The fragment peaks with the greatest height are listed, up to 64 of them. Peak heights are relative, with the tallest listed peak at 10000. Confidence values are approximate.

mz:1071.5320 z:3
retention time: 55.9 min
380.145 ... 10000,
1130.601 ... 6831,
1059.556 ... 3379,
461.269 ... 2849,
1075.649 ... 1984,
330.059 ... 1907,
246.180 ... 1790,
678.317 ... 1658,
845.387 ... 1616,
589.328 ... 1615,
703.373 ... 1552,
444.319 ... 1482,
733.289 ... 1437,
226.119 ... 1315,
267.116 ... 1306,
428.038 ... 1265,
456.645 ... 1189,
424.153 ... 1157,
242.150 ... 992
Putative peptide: TDYMEPVTHTESGTAHIVLAEGDNSIVVVK - uncertain, 60%
Measured neutral mass: 3211.574 Da
Assignments:
246.180  y2
380.145  b3
424.153  internal YME
444.319  y4
1059.556  y10
1130.601  y11

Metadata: Experimental condition: organism: Bacillus sp. Cleaved with trypsin.